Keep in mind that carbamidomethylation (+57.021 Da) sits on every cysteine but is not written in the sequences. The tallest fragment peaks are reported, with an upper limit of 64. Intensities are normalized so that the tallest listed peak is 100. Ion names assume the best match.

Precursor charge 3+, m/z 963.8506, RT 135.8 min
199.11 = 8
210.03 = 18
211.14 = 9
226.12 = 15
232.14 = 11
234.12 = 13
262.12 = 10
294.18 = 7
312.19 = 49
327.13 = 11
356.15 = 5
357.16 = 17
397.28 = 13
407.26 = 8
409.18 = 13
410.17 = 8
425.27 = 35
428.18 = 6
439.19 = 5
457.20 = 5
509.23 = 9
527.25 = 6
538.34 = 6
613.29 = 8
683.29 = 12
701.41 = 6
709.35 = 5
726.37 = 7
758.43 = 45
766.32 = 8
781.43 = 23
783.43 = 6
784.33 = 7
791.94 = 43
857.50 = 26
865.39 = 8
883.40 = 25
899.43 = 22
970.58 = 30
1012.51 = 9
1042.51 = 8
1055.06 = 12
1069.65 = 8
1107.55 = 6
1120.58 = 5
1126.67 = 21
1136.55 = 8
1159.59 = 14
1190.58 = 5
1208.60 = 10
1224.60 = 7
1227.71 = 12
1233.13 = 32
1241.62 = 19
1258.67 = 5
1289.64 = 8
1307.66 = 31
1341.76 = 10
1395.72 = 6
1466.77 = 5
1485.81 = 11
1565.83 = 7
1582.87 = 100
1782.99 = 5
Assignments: 538.34 (y4); 701.41 (y5); 758.43 (y6); 857.50 (y7); 970.58 (y8); 1069.65 (y9); 1126.67 (y10); 1227.71 (y11); 1341.76 (y12); 1485.81 (y14); 1582.87 (y15); 791.94 (y15^2); 1782.99 (y17); 1055.06 (y21^2); 1120.58 (y22^2); 1233.13 (y24^2); 199.11 (b2); 312.19 (b3); 425.27 (b4); 781.43 (b7); 1107.55 (b11); 1208.60 (b12); 1307.66 (b13); 1565.83 (y15-NH3); 783.43 (y15-NH3^2); 1224.60 (y24-NH3^2); 294.18 (b3-H2O); 407.26 (b4-H2O); 1190.58 (b12-H2O); 1289.64 (b13-H2O); 397.28 (a4); 211.14 (internal PI); 226.12 (internal PQ); 327.13 (internal PGGD); 356.15 (internal PGSN); 357.16 (internal PQM); 428.18 (internal PGGDT); 457.20 (internal PGSNT); 527.25 (internal PGGDTV)
First choice: TPIIPQMPGGDTVPGSNTGVLVGYLLHR
Estimated confidence: confident, 99%
Modifications: none
Theoretical neutral mass: 2888.5218 Da
Precursor mass error: +2.8 ppm
Bonds covered: 18 of 27
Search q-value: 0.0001
Stretches of unproven order: T1-P2, P5-Q6, P8-D11, G15-S16, L25-R28

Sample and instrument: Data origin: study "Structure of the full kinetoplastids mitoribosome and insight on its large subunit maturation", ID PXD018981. Species in the dataset: Leishmania tarentolae and Trypanosoma cruzi cruzi. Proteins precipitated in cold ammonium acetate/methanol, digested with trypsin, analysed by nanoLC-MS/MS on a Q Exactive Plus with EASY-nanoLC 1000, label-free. The sample was digested using trypsin.